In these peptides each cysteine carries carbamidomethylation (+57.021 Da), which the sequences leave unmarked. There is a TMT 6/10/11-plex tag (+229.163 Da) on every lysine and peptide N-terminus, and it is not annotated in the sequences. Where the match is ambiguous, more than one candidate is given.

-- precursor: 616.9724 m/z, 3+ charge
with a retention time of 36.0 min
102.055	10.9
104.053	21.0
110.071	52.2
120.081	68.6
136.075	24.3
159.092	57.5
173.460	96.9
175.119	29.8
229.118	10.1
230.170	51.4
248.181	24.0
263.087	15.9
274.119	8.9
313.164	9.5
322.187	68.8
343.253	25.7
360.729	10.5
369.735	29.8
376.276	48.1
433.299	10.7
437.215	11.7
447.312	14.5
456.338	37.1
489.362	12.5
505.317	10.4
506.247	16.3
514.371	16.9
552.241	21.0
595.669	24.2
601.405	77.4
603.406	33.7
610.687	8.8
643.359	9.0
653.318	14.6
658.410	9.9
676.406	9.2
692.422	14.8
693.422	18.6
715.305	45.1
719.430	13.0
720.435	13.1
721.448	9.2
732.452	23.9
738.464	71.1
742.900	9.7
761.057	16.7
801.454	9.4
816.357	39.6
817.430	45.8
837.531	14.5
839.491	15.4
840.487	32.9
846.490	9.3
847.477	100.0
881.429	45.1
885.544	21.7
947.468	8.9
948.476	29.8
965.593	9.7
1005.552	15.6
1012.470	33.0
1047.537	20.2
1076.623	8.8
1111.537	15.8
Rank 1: LLFEDWTYDDFR - very strong, 99%
PTMs: only the fixed ones
Theoretical neutral mass: 1847.8933 Da
Error: +1.1 ppm
Matched intensity: 38%
Species: Homo sapiens
Measured neutral mass: 1847.895 Da
Order not shown by the fragments: none
Peaks accounted for: [(175.119, "y1"), (322.187, "y2"), (437.215, "y3"), (552.241, "y4"), (715.305, "y5"), (816.357, "y6"), (343.253, "b1"), (456.338, "b2"), (603.406, "b3"), (732.452, "b4"), (847.477, "b5"), (102.055, "E immonium"), (120.081, "F immonium"), (136.075, "Y immonium"), (159.092, "W immonium"), (230.170, "whole tag")]
Probably co-isolated: M(+15.99)EFLDMVHSLLLR (3+, m/z 617.00): b2 506.247, y4 514.371, y5 601.405, b3 653.318, y6 738.464, y7 837.531, b5 881.429, b6 1012.470, b7 1111.537

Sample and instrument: The sample is from Homo sapiens. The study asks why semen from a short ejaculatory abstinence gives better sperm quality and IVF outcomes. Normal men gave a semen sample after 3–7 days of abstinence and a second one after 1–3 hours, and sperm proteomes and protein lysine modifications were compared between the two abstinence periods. Sample details: material: sperm from semen; clinical group: normal. Enzyme used for proteolysis: trypsin. Data were collected with HCD fragmentation on Orbitrap Fusion.